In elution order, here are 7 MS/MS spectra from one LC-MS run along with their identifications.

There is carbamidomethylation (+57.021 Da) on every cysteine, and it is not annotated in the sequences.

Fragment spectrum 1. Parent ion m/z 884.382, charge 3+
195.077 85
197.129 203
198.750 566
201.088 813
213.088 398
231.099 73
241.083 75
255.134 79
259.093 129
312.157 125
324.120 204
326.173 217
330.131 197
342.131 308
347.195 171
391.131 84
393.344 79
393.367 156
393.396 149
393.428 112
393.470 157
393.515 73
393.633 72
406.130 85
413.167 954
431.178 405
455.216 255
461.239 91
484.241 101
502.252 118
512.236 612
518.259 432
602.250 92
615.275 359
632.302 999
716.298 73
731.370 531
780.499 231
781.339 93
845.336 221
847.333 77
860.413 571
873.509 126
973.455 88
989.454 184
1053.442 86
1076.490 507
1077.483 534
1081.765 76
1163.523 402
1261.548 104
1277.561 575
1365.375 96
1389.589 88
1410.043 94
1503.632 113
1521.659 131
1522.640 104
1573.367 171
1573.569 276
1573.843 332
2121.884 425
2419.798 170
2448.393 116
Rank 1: AEETVPVEEM(ox)NENSSEEVNGNAEK
Estimated probability: 0.99
Could also be: none
Elemental formula: C105H167N29O49S
Peak identities: 347.20 -> y3 +AEK, 461.24 -> y4 +N, 518.26 -> y5 +G, 632.30 -> y6 +N, 731.37 -> y7 +V, 860.41 -> y8 +E, 989.45 -> y9 +E, 1076.49 -> y10 +S, 1163.52 -> y11 +S, 1277.56 -> y12 +N, 2121.88 -> y19, 201.09 -> b2 +AE, 330.13 -> b3 +E, 431.18 -> b4 +T, 615.28 -> y6-NH3, 1389.59 -> y13-NH3, 1503.63 -> y14-NH3, 413.17 -> b4-H2O, 512.24 -> b5-H2O, 197.13 -> internal VP, 213.09 -> internal ET-H2O, 231.10 -> internal ET, 241.08 -> internal EE-H2O, 259.09 -> internal EE, 326.17 -> internal PVE, 391.13 -> internal EM(ox)N, 406.13 -> internal EEM(ox), 455.22 -> internal PVEE, 602.25 -> internal PVEEM(ox), 716.30 -> internal PVEEM(ox)N

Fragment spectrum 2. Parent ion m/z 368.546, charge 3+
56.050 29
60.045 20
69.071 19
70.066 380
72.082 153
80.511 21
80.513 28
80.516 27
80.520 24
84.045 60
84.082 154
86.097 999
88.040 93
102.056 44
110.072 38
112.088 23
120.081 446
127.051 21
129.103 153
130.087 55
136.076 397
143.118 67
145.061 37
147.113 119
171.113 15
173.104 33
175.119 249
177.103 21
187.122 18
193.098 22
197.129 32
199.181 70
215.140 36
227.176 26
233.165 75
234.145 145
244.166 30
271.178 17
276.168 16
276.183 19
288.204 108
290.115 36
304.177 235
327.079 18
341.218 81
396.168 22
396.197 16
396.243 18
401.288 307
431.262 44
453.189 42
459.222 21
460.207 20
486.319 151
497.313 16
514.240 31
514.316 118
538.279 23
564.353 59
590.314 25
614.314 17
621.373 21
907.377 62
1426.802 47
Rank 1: RFPLLQDSK
Estimated probability: 0.95
Could also be: none
Elemental formula: C50H82N14O14
Peak identities: 147.11 -> y1 +K, 234.15 -> y2 +S, 590.31 -> y5 +LQD, 304.18 -> b2 +RF, 514.32 -> b4 +PL, 129.10 -> y1-H2O, 130.09 -> y1-NH3, 459.22 -> y4-H2O, 460.21 -> y4-NH3, 276.18 -> a2, 486.32 -> a4, 199.18 -> internal LL-CO, 227.18 -> internal LL, 60.05 -> imm(S), 70.07 -> imm(P), 84.05 -> imm(Q-NH3), 84.08 -> imm(K-NH3), 86.10 -> imm(L/I), 88.04 -> imm(D), 112.09 -> imm(R-NH3), 120.08 -> imm(F)

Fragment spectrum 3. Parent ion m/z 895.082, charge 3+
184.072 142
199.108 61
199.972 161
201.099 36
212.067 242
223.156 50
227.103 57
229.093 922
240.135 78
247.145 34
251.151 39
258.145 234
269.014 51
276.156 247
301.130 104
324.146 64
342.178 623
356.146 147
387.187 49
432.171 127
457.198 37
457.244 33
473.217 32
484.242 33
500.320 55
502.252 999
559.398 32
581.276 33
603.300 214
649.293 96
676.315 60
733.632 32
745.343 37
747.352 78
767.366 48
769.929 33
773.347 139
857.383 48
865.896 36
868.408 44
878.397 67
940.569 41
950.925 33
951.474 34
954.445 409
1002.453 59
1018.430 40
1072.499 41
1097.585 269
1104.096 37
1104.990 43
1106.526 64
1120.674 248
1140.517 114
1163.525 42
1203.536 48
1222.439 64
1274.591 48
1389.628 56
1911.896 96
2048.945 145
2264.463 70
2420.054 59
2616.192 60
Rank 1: NNIMYHIDKYNHWSTYTPEEK
Estimated probability: 0.90
Could also be: none
Elemental formula: C121H171N31O37S
Peak identities: 276.16 -> y2 +EK, 502.25 -> y4 +PE, 603.30 -> y5 +T, 954.45 -> y8 +STY, 1140.52 -> y9 +W, 229.09 -> b2 +NN, 342.18 -> b3 +I, 473.22 -> b4 +M, 773.35 -> b6 +YH, 258.15 -> y2-H2O, 387.19 -> y3-H2O, 484.24 -> y4-H2O, 212.07 -> b2-NH3, 868.41 -> b7-H2O, 1274.59 -> b10-H2O, 1389.63 -> b11-NH3, 950.93 -> b15-NH3²⁺, 201.10 -> a2, 745.34 -> a6, 199.11 -> internal TP, 223.16 -> internal HI-CO, 227.10 -> internal PE, 251.15 -> internal HI, 301.13 -> internal YH, 324.15 -> internal HW, 356.15 -> internal PEE, 432.17 -> internal MYH

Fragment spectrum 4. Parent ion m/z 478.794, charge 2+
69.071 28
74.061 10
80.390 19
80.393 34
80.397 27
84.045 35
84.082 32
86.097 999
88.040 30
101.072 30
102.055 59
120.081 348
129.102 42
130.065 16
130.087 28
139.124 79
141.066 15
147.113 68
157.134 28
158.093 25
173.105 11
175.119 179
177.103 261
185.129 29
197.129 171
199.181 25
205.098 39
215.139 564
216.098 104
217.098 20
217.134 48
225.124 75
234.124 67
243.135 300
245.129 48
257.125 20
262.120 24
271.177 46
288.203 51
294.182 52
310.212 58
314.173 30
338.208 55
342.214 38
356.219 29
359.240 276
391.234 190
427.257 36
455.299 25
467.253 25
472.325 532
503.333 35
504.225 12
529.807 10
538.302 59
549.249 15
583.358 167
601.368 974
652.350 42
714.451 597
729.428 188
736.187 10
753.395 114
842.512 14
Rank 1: ELIEIAIR
Estimated probability: 0.99
Could also be: none
Elemental formula: C43H77N11O13
Peak identities: 175.12 -> y1 +R, 288.20 -> y2 +I, 359.24 -> y3 +A, 472.33 -> y4 +I, 601.37 -> y5 +E, 714.45 -> y6 +I, 243.14 -> b2 +EL, 356.22 -> b3 +I, 158.09 -> y1-NH3, 271.18 -> y2-NH3, 342.21 -> y3-NH3, 455.30 -> y4-NH3, 583.36 -> y5-H2O, 225.12 -> b2-H2O, 338.21 -> b3-H2O, 467.25 -> b4-H2O, 102.06 -> a1, 215.14 -> a2, 157.13 -> internal IA-CO, 185.13 -> internal IA, 314.17 -> internal EIA, 427.26 -> internal IEIA, 84.05 -> imm(E-H2O), 86.10 -> imm(L/I)
Probable co-eluting peptide: GFTNFPFK, 2+, precursor 479.25. Ions: 147.11 -> y1, 205.10 -> b2, 294.18 -> y2, 391.23 -> y3, 538.30 -> y4, 652.35 -> y5, 753.40 -> y6

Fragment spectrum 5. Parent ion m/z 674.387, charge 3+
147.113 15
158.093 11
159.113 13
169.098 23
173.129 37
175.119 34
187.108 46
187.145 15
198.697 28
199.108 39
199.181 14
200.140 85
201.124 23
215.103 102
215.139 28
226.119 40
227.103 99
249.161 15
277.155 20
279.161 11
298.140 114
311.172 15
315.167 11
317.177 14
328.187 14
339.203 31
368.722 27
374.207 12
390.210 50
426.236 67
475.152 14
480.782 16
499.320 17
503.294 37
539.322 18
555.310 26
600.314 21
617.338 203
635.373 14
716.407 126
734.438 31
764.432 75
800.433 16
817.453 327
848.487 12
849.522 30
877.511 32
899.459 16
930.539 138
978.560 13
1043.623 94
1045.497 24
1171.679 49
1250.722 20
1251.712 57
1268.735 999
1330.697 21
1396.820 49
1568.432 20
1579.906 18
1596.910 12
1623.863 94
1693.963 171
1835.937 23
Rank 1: VDLPEAKPQLLTVNITNR
Estimated probability: 0.99
Could also be: none
Elemental formula: C89H153N25O28
Peak identities: 175.12 -> y1 +R, 390.21 -> y3 +TN, 503.29 -> y4 +I, 617.34 -> y5 +N, 716.41 -> y6 +V, 817.45 -> y7 +T, 930.54 -> y8 +L, 1043.62 -> y9 +L, 1171.68 -> y10 +Q, 1268.74 -> y11 +P, 1396.82 -> y12 +K, 734.44 -> y13²⁺ +A, 1596.91 -> y14 +E, 1693.96 -> y15 +P, 215.10 -> b2 +VD, 328.19 -> b3 +L, 158.09 -> y1-NH3, 600.31 -> y5-NH3, 800.43 -> y7-NH3, 1250.72 -> y11-H2O, 1251.71 -> y11-NH3, 187.11 -> a2, 173.13 -> internal TV-CO, 187.15 -> internal LT-CO, 199.11 -> internal PE-CO, 200.14 -> internal AK, 201.12 -> internal TV, 215.14 -> internal LT, 226.12 -> internal PQ, 227.10 -> internal PE, 298.14 -> internal PEA, 315.17 -> internal TVN, 339.20 -> internal PQL, 426.24 -> internal PEAK

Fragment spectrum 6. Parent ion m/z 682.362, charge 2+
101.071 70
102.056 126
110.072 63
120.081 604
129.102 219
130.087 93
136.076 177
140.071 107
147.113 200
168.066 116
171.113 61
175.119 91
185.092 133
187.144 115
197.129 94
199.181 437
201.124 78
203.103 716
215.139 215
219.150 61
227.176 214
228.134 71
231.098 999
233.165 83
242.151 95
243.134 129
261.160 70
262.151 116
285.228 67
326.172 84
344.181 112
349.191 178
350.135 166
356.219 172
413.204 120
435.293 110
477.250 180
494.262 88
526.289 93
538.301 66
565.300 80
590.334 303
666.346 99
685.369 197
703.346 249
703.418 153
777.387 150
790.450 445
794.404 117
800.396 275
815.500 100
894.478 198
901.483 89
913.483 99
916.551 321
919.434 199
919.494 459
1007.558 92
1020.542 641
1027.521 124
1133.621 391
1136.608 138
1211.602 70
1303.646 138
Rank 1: TELTESLLQMAK
Estimated probability: 0.99
Could also be: none
Elemental formula: C58H102N14O21S
Peak identities: 147.11 -> y1 +K, 349.19 -> y3 +MA, 477.25 -> y4 +Q, 590.33 -> y5 +L, 703.42 -> y6 +L, 790.45 -> y7 +S, 919.49 -> y8 +E, 1020.54 -> y9 +T, 1133.62 -> y10 +L, 231.10 -> b2 +TE, 344.18 -> b3 +L, 129.10 -> y1-H2O, 130.09 -> y1-NH3, 201.12 -> y2-NH3, 901.48 -> y8-H2O, 326.17 -> b3-H2O, 203.10 -> a2, 187.14 -> internal LT-CO, 197.13 -> internal LT-H2O, 199.18 -> internal LL-CO, 215.14 -> internal LT, 227.18 -> internal LL, 242.15 -> internal LQ, 243.13 -> internal EL, 101.07 -> imm(Q), 102.06 -> imm(E)
Probable co-eluting peptide: ESTDFAANPSNIDFYTVR, 3+, precursor 682.99. Ions: 175.12 -> y1, 538.30 -> y4, 685.37 -> y5, 800.40 -> y6, 913.48 -> y7, 1027.52 -> y8, 1211.60 -> y10

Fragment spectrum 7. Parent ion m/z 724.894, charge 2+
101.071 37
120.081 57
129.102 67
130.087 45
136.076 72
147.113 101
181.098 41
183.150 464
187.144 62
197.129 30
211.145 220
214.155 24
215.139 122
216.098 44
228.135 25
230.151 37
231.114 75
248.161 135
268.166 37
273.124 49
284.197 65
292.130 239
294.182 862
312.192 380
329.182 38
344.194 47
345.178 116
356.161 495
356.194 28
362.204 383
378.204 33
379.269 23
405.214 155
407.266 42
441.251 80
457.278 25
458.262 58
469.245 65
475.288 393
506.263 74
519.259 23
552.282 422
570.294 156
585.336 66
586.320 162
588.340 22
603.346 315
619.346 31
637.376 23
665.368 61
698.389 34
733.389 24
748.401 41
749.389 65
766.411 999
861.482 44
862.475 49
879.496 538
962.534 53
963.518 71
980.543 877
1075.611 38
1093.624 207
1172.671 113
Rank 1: (pyro)-QFPLTLYQINTK
Estimated probability: 0.99
Could also be: none
Elemental formula: C69H105N15O19
Peak identities: 147.11 -> y1 +K, 248.16 -> y2 +T, 362.20 -> y3 +N, 475.29 -> y4 +I, 603.35 -> y5 +Q, 766.41 -> y6 +Y, 879.50 -> y7 +L, 980.54 -> y8 +T, 1093.62 -> y9 +L, 356.16 -> b3 +(pyro)-QFP, 469.25 -> b4 +L, 570.29 -> b5 +T, 129.10 -> y1-H2O, 130.09 -> y1-NH3, 230.15 -> y2-H2O, 344.19 -> y3-H2O, 345.18 -> y3-NH3, 457.28 -> y4-H2O, 458.26 -> y4-NH3, 585.34 -> y5-H2O, 586.32 -> y5-NH3, 748.40 -> y6-H2O, 749.39 -> y6-NH3, 861.48 -> y7-H2O, 862.48 -> y7-NH3, 962.53 -> y8-H2O, 963.52 -> y8-NH3, 1075.61 -> y9-H2O, 1172.67 -> y10-H2O, 552.28 -> b5-H2O, 665.37 -> b6-H2O, 231.11 -> a2, 441.25 -> a4, 183.15 -> internal PL-CO, 187.14 -> internal LT-CO, 197.13 -> internal LT-H2O, 211.15 -> internal PL, 215.14 -> internal LT, 216.10 -> internal NT, 228.14 -> internal IN, 292.13 -> internal YQ, 294.18 -> internal PLT-H2O, 312.19 -> internal PLT, 329.18 -> internal INT, 356.19 -> internal QIN, 378.20 -> internal TLY, 405.21 -> internal LYQ, 506.26 -> internal TLYQ, 519.26 -> internal YQIN, 588.34 -> internal PLTLY, 101.07 -> imm(Q), 120.08 -> imm(F), 136.08 -> imm(Y)

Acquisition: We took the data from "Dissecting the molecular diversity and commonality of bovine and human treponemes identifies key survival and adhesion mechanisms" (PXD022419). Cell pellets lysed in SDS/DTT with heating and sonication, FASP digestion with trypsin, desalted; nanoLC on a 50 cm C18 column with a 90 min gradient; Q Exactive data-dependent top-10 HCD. Recorded for this sample: organism: Treponema phagedenis; material: cell pellet. For digestion, trypsin was used. Instrument of acquisition: Q Exactive.